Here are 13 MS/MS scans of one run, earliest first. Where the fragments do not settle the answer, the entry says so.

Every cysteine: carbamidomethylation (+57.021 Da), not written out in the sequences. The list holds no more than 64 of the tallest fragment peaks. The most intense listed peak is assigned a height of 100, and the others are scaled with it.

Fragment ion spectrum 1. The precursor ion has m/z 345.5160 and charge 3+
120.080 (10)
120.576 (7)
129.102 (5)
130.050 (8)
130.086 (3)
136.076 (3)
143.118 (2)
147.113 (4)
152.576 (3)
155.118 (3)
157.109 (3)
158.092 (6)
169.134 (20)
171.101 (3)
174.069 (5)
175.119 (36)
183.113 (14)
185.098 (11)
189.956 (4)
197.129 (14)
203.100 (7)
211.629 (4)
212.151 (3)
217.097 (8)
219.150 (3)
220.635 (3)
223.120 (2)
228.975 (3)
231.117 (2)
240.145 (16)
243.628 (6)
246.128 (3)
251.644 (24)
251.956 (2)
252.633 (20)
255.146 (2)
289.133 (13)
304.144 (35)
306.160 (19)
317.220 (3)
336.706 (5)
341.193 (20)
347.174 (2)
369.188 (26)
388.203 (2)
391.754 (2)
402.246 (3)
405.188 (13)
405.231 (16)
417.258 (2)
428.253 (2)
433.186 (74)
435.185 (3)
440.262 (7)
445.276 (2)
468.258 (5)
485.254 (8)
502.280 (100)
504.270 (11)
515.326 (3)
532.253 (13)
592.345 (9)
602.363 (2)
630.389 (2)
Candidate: RM[+15.9949]EVPVMR at M+1
Chance of being right: 0.99
Mods: oxidation on M2
Bonds covered: 6 of 7
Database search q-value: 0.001
Residues the ladder does not order: R1-M2
Annotation:
mz,ion
152.58,b2++
157.11,y1-H2O
158.09,y1-NH3
169.13,internal-VP-CO
175.12,y1
197.13,internal-VP
217.10,b3++
231.12,internal-VM
240.15,b2-CH4SO
251.64,y4++
289.13,y2-NH3
304.14,b2
306.16,y2
369.19,b3-CH4SO
388.20,y3-NH3
405.19,a3
405.23,y3
433.19,b3
468.26,b4-CH4SO
485.25,y4-NH3
502.28,y4
532.25,b4

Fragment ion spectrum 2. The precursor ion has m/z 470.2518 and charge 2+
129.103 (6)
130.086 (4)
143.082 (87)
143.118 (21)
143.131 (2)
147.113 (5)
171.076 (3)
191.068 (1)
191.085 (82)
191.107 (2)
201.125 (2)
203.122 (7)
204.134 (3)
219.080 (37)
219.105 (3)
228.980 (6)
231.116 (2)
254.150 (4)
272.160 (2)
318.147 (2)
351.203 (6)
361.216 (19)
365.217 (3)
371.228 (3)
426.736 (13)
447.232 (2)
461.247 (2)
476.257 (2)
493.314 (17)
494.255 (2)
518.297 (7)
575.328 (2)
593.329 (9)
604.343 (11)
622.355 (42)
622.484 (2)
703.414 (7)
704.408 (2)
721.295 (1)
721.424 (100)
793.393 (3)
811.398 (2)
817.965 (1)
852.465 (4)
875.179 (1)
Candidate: SMVEK[+14.0157]FGK
Chance of being right: 0.90
Mods: methylation on K5
Bonds covered: 7 of 7
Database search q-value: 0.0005
Residues the ladder does not order: none
Annotation:
mz,ion
129.10,y1-H2O
130.09,y1-NH3
147.11,y1
191.09,a2
203.12,internal-MV-CO
204.13,y2
219.08,b2
231.12,internal-MV
254.15,internal-EK[+14.0157]-H2O
272.16,internal-EK[+14.0157]
318.15,b3
351.20,y3
361.22,y6++
371.23,internal-VEK[+14.0157]
426.74,y7++
461.25,parent-H2O++
493.31,y4
518.30,internal-VEK[+14.0157]F
604.34,y5-H2O
622.36,y5
703.41,y6-H2O
721.42,y6
793.39,b7
852.47,y7

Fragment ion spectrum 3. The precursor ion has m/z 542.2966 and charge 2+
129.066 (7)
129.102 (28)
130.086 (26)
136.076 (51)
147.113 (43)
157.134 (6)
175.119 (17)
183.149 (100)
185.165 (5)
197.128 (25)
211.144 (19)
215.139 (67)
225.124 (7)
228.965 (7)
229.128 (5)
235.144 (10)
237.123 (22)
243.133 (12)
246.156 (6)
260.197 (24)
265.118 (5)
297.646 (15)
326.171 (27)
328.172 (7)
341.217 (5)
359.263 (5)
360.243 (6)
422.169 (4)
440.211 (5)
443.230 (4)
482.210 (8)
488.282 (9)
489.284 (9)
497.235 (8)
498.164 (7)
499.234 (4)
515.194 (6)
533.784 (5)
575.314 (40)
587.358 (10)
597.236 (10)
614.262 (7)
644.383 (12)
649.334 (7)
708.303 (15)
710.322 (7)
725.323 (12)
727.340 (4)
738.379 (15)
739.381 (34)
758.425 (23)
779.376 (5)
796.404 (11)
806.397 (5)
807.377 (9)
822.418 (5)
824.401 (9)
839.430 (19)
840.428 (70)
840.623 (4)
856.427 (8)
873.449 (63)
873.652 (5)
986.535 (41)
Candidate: PLDNGPMVIK
Chance of being right: 0.99
Mods: none
Bonds covered: 8 of 9
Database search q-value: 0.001
Residues the ladder does not order: P6-M7
Annotation:
mz,ion
129.10,y1-H2O
130.09,y1-NH3
147.11,y1
183.15,a2
211.14,b2
260.20,y2
326.17,b3
328.17,internal-PMV
359.26,y3
440.21,b4
497.24,b5
533.78,parent-NH3++
587.36,y5
644.38,y6
708.30,b7-NH3
725.32,b7
758.43,y7
796.40,a8
807.38,b8-NH3
824.40,b8
856.43,y8-NH3
873.45,y8
986.54,y9

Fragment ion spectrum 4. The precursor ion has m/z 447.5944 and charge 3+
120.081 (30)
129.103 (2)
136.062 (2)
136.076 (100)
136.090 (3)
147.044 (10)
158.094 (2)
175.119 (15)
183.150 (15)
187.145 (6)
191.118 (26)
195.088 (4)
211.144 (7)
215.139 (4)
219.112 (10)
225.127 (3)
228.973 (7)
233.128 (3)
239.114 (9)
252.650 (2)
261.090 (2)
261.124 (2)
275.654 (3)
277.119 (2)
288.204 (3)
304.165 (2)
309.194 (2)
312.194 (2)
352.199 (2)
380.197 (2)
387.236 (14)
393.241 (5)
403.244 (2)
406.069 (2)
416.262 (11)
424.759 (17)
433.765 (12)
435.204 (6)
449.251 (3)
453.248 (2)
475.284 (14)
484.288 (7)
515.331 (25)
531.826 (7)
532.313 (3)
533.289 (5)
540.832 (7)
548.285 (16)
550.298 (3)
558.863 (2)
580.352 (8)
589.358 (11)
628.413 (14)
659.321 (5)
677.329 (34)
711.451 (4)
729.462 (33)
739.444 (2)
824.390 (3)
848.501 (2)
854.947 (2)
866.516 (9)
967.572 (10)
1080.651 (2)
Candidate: no reliable match

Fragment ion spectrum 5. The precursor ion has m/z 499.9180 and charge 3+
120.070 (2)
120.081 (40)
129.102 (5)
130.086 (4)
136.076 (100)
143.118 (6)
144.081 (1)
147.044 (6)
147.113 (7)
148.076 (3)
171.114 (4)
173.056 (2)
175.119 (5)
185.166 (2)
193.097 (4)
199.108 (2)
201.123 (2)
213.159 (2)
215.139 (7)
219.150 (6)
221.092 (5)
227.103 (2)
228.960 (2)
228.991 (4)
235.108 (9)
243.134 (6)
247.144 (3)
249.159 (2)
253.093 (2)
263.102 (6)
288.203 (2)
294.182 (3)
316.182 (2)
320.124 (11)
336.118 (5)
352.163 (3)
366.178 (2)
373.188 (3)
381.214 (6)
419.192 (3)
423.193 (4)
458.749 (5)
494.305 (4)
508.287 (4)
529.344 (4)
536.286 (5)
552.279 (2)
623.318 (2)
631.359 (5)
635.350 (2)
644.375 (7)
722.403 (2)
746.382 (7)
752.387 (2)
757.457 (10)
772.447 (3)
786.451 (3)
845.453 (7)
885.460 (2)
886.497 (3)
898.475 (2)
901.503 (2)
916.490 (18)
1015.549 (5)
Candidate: no reliable match

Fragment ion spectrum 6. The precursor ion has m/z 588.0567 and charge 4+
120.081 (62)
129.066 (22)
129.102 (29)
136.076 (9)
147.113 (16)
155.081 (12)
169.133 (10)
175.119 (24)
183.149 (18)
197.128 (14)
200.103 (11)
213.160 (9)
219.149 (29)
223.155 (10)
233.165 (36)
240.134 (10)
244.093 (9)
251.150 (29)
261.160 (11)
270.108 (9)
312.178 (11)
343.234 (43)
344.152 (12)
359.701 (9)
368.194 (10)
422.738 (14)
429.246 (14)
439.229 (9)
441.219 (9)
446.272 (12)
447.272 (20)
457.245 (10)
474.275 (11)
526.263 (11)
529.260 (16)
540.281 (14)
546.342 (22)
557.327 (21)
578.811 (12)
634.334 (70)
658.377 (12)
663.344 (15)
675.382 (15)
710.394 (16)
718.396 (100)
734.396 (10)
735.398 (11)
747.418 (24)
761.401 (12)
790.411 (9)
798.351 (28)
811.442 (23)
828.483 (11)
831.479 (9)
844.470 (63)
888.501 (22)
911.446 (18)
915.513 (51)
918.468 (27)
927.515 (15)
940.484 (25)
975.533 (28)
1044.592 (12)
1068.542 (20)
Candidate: GDKVEPGDILGVVQ[+0.9840]ETGLVEHR at M+1
Chance of being right: 0.60
Other contenders: GDKVEPGDILGVVQETGLVEHR at M+2 (confidence 0.30)
Annotation for the leading candidate:
mz,ion
175.12,y1
270.11,internal-PGD
312.18,y2
441.22,y3
526.26,y9-H2O++
529.26,b5
634.33,y11++
710.39,y6
811.44,y7
911.45,b9
940.48,y8

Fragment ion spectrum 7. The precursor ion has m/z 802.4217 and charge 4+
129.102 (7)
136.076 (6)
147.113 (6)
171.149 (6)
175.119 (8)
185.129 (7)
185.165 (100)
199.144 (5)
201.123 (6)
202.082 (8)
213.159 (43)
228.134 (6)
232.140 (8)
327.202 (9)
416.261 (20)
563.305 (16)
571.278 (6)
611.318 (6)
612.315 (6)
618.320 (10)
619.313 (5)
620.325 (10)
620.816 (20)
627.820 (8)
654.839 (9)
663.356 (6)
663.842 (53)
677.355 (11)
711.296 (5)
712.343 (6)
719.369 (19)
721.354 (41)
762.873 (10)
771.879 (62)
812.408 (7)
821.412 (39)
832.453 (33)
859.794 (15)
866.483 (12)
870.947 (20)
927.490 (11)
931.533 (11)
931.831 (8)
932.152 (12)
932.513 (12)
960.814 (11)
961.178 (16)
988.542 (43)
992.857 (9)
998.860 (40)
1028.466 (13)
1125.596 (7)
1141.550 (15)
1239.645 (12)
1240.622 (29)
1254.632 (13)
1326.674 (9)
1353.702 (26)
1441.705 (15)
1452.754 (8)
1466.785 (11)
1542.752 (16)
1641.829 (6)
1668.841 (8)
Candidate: no reliable match

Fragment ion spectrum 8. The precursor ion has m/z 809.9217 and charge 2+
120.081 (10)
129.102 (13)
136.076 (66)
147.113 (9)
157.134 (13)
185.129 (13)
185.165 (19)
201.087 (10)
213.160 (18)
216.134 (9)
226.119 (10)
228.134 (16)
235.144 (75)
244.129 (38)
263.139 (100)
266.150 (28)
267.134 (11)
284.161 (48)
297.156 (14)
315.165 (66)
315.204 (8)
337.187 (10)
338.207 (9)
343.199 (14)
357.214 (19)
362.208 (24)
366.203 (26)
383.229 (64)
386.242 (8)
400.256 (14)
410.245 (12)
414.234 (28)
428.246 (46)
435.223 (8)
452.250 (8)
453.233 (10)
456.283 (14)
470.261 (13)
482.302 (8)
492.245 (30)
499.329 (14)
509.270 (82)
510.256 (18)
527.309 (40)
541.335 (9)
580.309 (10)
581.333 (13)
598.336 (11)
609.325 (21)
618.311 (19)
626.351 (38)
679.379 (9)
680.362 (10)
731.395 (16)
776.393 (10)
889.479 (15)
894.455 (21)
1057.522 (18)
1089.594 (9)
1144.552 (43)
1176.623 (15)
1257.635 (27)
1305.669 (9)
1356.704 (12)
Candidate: EALESSILVEQ[+0.9840]FPR
Chance of being right: 0.45
Annotation:
mz,ion
120.08,imm(F)
201.09,b2
580.31,y10-NH3++
776.39,y6
889.48,y7
1089.59,y9
1176.62,y10
1305.67,y11

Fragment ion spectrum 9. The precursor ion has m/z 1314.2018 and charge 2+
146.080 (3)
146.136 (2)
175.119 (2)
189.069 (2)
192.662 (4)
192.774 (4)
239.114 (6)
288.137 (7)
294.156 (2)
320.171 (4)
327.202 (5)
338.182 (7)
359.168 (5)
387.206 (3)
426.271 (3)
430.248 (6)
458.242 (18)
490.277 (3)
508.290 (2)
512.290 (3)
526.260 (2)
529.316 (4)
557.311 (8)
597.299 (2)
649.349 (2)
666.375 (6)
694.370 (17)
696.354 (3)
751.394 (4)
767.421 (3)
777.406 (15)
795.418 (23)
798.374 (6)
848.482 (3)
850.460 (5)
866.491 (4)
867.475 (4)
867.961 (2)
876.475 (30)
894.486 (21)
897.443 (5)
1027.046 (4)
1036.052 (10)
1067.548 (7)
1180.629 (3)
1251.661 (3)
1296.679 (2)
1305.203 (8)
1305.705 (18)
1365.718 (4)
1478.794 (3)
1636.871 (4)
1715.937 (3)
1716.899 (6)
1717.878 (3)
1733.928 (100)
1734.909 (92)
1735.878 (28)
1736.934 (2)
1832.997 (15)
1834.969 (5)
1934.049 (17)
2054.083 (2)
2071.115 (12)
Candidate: unknown

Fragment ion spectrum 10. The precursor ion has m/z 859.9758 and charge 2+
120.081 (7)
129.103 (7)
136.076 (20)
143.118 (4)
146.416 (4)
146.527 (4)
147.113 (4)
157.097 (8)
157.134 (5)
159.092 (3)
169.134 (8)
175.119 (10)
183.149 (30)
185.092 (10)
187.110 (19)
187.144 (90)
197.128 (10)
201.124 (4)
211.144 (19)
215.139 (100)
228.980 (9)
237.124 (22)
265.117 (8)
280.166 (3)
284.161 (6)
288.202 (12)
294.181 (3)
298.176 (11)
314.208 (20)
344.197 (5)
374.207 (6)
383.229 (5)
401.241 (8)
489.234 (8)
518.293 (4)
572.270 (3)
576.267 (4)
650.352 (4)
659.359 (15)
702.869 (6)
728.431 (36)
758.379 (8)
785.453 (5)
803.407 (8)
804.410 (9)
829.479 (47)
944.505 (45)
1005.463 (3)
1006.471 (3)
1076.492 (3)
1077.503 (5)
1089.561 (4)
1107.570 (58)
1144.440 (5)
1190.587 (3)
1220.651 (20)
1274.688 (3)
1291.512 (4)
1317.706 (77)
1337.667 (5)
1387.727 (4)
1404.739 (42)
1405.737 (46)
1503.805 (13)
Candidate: TLVSPLYDTPITELR at M+1
Chance of being right: 0.99
Mods: none
Bonds covered: 11 of 14
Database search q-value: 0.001
Residues the ladder does not order: T1-L2, P10-I11, T12-E13
Annotation:
mz,ion
136.08,imm(Y)
157.10,internal-SP-CO
175.12,y1
183.15,internal-PL-CO
185.09,internal-SP
187.14,a2
197.13,b2-H2O
211.14,internal-PL
215.14,b2
280.17,internal-SPL-H2O
284.16,internal-VSP
288.20,y2
298.18,internal-SPL
314.21,b3
374.21,internal-PLY
383.23,b4-H2O
401.24,b4
489.23,internal-PLYD
518.29,y4
650.35,y11-H2O++
659.36,y11++
702.87,y12++
728.43,y6
829.48,y7
944.51,y8
1089.56,y9-H2O
1107.57,y9
1220.65,y10
1317.71,y11
1404.74,y12
1405.74,y12 13C
1503.81,y13

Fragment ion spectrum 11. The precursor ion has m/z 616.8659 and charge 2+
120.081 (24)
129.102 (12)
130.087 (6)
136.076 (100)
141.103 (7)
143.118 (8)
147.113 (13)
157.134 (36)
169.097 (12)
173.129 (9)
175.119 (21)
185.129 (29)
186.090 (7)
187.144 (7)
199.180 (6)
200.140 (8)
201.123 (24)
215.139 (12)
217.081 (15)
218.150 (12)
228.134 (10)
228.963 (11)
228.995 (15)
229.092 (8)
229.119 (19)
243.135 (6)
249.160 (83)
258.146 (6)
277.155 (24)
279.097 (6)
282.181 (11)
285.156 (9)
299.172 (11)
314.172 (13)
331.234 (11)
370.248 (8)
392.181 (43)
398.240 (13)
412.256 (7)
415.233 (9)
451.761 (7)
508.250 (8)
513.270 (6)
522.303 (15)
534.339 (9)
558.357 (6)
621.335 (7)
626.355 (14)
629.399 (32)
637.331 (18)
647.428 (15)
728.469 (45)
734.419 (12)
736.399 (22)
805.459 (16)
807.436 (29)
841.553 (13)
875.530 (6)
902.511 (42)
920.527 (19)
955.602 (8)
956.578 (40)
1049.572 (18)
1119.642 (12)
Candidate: LYN[+0.9840]IVANLIAK
Chance of being right: 0.99
Mods: deamidation on N3
Bonds covered: 9 of 10
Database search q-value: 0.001
Residues the ladder does not order: N7-L8
Annotation:
mz,ion
129.10,y1-H2O
130.09,y1-NH3
136.08,imm(Y)
147.11,y1
157.13,internal-IA-CO
185.13,internal-IA
200.14,y2-H2O
201.12,y2-NH3
218.15,y2
228.13,internal-NL
229.12,internal-N[+0.9840]I
249.16,a2
277.16,b2
279.10,internal-YN[+0.9840]
285.16,internal-VAN
299.17,internal-ANL
331.23,y3
392.18,b3
398.24,internal-IVAN
412.26,internal-ANLI
558.36,y5
629.40,y6
728.47,y7
841.55,y8
956.58,y9
1119.64,y10

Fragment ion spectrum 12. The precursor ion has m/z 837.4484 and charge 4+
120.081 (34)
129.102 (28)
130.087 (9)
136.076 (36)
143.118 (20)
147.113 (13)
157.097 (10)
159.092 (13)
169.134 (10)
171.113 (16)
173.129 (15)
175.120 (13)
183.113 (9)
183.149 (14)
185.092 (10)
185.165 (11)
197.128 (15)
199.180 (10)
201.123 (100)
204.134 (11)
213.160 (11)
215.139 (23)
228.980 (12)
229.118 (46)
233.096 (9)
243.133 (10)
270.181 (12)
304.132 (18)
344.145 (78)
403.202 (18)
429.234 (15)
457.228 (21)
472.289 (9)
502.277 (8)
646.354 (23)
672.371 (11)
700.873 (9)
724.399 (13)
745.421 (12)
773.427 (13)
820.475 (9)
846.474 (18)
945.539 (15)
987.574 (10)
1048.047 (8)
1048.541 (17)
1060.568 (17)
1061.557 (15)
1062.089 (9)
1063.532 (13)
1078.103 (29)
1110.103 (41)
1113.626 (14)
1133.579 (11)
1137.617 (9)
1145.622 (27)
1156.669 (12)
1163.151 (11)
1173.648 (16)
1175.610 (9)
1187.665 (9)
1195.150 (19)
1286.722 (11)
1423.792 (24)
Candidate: DLDIVTMAVVAPTTLM[+15.9949]HVHLLDVTVSSPVT[+27.9949]K
Chance of being right: 0.20
Other contenders: DLDIVTMAVVAPTTLM[+15.9949]HVHLLDVTVS[+27.9949]SPVTK (confidence 0.10); DLDIVTMAVVAPTTLM[+15.9949]HVHLLDVTVSS[+27.9949]PVTK (confidence 0.10)
Annotation for the leading candidate:
mz,ion
129.10,y1-H2O
130.09,y1-NH3
143.12,internal-AV-CO
147.11,y1
157.10,internal-SP-CO
169.13,internal-PV-CO
171.11,internal-AV
185.09,internal-SP
185.17,internal-IV-CO
197.13,internal-PV
201.12,a2
213.16,internal-IV
215.14,internal-TL
229.12,b2
233.10,internal-TM
270.18,internal-AVV
304.13,internal-TMA
344.15,b3
403.20,internal-VTMA
429.23,a4
457.23,b4
472.29,y4
646.35,y6
745.42,y7
846.47,y8
945.54,y9
1060.57,y10
1061.56,y19++
1078.10,y20-CH4SO++
1110.10,y20++
1145.62,y21++
1163.15,y22-CH4SO++
1173.65,y11
1195.15,y22++
1286.72,y12
1423.79,y13

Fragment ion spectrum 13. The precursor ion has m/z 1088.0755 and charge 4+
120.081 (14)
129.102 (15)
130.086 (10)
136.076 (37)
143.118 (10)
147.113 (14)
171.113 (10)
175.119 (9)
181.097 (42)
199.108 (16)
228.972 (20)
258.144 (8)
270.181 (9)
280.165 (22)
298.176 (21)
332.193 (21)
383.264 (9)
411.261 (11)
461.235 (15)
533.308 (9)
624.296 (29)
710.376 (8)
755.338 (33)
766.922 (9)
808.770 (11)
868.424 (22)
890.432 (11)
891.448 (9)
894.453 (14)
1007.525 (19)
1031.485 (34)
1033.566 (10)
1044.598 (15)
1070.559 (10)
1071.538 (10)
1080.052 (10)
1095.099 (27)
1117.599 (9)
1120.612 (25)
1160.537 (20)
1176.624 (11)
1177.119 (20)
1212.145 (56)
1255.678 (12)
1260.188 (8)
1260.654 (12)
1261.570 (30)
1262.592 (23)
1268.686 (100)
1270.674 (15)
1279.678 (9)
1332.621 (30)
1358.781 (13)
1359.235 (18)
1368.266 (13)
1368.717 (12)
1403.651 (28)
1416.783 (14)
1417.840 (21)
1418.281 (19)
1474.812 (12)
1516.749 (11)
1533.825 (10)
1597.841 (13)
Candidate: DNIPFHAVILPAMLLASEK[+14.0157]NYALPTVIAATEYLMYEGQK
Chance of being right: 0.65
Other contenders: DNIPFHAVILPAMLLASE[+14.0157]KNYALPTVIAATEYLMYEGQK (confidence 0.20)
Annotation for the leading candidate:
mz,ion
120.08,imm(F)
129.10,y1-H2O
130.09,y1-NH3
136.08,imm(Y)
143.12,internal-AV-CO
147.11,y1
171.11,internal-AV
181.10,internal-PT-H2O
199.11,internal-PT
258.14,y2-NH3
280.17,internal-PTV-H2O
298.18,internal-PTV
332.19,y3
411.26,internal-LPTV
461.24,y4
624.30,y5
710.38,b13++
755.34,y6
766.92,b14++
868.42,y7
894.45,b8
1007.53,b9
1031.49,y8
1095.10,b20++
1120.61,b10
1160.54,y9
1176.62,b21++
1177.12,b21++ 13C
1212.15,b22++
1261.57,y10
1268.69,b23++
1332.62,y11
1359.24,b25-NH3++
1403.65,y12
1516.75,y13

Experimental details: Sample details: organism: Metallosphaera javensis; material: whole cells; treatment: none (host monoculture). Protease for the digest: trypsin. The mass spectrometer used was Orbitrap Exploris 480, with HCD as the fragmentation method.